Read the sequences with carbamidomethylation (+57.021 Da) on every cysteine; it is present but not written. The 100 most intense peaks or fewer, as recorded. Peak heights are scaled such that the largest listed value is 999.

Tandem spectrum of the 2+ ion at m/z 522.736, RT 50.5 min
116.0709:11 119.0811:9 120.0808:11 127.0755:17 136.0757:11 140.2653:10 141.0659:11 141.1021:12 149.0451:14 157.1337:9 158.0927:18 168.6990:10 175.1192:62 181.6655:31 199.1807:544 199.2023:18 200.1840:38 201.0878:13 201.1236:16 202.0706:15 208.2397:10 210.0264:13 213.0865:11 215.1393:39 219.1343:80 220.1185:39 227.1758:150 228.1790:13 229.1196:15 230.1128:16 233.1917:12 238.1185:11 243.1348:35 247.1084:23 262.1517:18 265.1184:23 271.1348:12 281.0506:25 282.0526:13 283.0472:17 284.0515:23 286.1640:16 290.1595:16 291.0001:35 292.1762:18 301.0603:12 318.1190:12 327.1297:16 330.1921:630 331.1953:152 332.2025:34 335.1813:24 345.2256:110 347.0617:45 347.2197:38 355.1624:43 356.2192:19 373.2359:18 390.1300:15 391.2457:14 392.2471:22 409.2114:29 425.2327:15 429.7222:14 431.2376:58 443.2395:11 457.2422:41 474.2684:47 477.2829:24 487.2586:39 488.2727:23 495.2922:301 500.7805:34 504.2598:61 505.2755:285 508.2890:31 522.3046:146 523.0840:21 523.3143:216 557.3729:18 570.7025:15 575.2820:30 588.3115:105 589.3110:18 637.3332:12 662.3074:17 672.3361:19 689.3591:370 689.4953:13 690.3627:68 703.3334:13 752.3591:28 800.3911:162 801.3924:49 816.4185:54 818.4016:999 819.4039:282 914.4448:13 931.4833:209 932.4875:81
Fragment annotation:
175.1192: y1
262.1517: y2
508.2890: y4
637.3332: y5
752.3591: y6
158.0927: y1-17
390.1300: b3-18
265.1184: a2
120.0808: imm. F
136.0757: imm. Y
Candidate: EYDEFVSR (0.90)
Modified residues: none
Calculated monoisotopic mass: 1043.4560 Da
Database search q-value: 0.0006
Protein match: Putative malate oxidoreductase [NAD] (mez, P9WK25)
Organism: Mycobacterium tuberculosis
Neutral mass: 1043.457 Da
Residues the ladder does not order: E1-Y2, F5-V6

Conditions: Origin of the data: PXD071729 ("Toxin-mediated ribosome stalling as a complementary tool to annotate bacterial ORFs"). The sample was taken from Mycobacterium tuberculosis H37Rv. The digestion used trypsin. Source instrument: Orbitrap Eclipse.